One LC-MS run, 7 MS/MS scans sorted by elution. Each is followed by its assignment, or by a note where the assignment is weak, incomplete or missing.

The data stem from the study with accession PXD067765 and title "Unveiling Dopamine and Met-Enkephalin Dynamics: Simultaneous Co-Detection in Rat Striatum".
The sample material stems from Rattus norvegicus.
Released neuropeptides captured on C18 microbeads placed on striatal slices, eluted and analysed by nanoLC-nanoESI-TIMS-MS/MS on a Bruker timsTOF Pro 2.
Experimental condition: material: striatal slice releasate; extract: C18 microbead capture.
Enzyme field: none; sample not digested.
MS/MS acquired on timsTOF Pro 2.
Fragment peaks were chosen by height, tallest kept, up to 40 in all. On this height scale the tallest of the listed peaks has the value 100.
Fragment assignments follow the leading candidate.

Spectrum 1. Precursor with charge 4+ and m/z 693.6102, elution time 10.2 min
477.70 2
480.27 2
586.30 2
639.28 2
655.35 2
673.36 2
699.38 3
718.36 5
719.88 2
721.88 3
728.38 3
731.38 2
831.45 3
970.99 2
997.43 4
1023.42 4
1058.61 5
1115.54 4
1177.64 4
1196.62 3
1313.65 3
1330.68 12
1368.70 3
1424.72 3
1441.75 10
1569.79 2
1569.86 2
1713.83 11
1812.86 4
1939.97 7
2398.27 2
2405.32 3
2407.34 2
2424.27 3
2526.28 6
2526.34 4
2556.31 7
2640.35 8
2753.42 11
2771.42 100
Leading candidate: no peptide assigned

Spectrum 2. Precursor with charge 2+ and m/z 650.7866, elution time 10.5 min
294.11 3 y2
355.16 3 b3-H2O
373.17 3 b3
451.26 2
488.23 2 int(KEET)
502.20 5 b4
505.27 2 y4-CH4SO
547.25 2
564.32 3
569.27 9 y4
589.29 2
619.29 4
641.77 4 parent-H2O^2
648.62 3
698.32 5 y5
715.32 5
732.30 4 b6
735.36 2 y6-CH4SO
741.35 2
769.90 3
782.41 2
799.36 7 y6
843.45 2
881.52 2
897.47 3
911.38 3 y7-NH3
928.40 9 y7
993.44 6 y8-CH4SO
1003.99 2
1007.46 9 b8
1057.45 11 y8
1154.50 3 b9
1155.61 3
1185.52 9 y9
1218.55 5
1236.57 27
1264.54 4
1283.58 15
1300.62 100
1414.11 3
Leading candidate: DKEETEFKM(+15.99)Q, almost certain, 99%
Mods: oxidation on M9; Error: -5.1 ppm; Explained intensity: 34%

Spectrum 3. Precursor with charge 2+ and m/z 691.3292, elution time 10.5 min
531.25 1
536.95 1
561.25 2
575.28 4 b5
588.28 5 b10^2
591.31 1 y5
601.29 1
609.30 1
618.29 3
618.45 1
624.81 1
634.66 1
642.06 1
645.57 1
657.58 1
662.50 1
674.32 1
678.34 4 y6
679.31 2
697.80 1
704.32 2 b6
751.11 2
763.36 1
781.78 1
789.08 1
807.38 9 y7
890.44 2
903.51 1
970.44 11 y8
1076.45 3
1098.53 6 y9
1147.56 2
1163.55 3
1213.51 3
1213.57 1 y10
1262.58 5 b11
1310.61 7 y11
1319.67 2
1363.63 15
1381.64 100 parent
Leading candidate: APDKYESREVST, almost certain, 99%
Mods: none; Error: -6.0 ppm; Explained intensity: 72%

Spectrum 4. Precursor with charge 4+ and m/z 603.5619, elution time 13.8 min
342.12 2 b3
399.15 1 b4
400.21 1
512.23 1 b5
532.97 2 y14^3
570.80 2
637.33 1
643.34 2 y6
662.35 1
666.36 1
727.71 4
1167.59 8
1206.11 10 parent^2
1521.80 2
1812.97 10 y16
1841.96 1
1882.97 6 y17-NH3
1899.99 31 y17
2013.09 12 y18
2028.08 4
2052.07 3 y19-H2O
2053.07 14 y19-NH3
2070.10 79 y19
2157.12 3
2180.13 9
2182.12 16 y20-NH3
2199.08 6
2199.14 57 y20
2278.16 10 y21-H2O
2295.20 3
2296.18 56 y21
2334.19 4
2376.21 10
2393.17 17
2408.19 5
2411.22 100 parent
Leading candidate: DPEGLSSESGRVERLREKGRPG, highly likely, 90%
Mods: none; Error: -5.3 ppm; Explained intensity: 83%

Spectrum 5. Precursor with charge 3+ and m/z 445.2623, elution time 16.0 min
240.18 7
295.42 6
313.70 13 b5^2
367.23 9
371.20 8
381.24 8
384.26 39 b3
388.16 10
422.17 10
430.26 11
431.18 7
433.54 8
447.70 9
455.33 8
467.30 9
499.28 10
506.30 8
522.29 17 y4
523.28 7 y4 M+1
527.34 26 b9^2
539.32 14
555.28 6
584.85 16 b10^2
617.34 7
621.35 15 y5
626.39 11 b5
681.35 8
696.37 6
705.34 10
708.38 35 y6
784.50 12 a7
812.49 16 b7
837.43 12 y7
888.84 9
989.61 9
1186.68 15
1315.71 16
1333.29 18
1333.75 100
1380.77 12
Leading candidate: RVKIESVKLDF, almost certain, 99%
Mods: none; Error: -8.6 ppm; Explained intensity: 38%

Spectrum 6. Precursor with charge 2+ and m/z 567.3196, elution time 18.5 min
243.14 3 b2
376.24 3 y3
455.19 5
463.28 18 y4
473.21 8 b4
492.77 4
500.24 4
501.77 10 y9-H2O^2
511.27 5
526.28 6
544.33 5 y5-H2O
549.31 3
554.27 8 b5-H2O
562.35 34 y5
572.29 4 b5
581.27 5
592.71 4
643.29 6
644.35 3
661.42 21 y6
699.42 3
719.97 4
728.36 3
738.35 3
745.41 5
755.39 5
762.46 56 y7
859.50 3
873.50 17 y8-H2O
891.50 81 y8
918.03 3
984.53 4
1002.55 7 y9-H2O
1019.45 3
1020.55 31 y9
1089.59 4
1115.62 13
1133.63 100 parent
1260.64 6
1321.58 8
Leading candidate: LEETVVSTKK, almost certain, 99%
Mods: none; Error: -8.2 ppm; Explained intensity: 79%

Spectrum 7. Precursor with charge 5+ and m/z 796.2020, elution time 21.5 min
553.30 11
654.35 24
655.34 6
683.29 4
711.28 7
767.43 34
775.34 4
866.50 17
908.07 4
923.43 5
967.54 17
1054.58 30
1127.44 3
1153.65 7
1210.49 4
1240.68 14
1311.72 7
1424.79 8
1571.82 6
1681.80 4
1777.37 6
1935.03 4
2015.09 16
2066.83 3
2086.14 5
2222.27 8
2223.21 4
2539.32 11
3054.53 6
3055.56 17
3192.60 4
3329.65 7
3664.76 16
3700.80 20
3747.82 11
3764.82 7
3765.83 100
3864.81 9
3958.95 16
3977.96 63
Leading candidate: no reliable match